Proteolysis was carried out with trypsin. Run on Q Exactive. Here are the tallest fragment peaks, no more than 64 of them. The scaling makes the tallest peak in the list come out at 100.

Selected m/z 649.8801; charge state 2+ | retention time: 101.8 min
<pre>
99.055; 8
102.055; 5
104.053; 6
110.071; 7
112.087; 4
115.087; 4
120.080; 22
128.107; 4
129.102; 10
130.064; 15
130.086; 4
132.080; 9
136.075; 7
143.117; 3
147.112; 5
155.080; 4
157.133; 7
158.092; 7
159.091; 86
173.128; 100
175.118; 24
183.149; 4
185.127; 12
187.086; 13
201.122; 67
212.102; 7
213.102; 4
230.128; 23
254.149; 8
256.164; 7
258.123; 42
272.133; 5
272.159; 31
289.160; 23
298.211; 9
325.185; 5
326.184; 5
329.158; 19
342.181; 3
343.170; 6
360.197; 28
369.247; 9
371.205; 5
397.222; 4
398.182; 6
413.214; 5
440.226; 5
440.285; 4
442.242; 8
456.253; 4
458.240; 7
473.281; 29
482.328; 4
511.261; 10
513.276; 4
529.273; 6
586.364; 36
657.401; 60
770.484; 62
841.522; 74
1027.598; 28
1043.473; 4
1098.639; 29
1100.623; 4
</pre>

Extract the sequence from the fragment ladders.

In neutral form, the 2+ precursor at m/z 649.8801 has a mass of 1297.746 Da.

Starting from water plus a proton (19.018), the y series reads from the C-terminus:
y1 175.118: +156.100 = R
y? 289.160: +114.042 = perhaps N, or G + G
y? 360.197: +71.037 = A
y? 473.281: +113.084 = L/I
y? 586.364: +113.083 = L/I
y? 657.401: +71.037 = A
y? 770.484: +113.083 = L/I
y? 841.522: +71.038 = A
y? 1027.598: +186.076 = W
y? 1098.639: +71.041 = A
From the last y ion up to MH+: 200.11 = a gap that could be L/I + S, or T + V

The b series goes from the N-terminus, and its starting value is a proton (1.007):
b2 201.122: +200.115 = a gap that could be L/I + S, or T + V
b3 272.159: +71.037 = A
b4 458.240: +186.081 = W
b5 529.273: +71.033 = A

Result: [200.115]AWALALLA[114.042]R, incomplete where a mass is shown. Any L could be I.

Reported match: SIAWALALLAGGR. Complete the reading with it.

Gap 200.115 -> SI (200.116)
Gap 114.042 -> GG (114.043)
Calculated mass 1297.751 Da; observed 1297.746 Da.

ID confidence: firm, 99%
Peaks accounted for:
175.118: y1 +R
289.160: y3 +GG
360.197: y4 +A
473.281: y5 +L
586.364: y6 +L
657.401: y7 +A
770.484: y8 +L
841.522: y9 +A
1027.598: y10 +W
1098.639: y11 +A
201.122: b2 +SI
272.159: b3 +A
458.240: b4 +W
529.273: b5 +A
158.092: y1-NH3
272.133: y3-NH3
343.170: y4-NH3
456.253: y5-NH3
254.149: b3-H2O
440.226: b4-H2O
511.261: b5-H2O
173.128: a2
157.133: int. IA-CO
185.127: int. IA
230.128: int. AW-CO
256.164: int. ALA
258.123: int. AW
298.211: int. LAL
329.158: int. AWA
369.247: int. ALAL
371.205: int. IAW
442.242: int. IAWA
112.087: immonium R-NH3
159.091: immonium W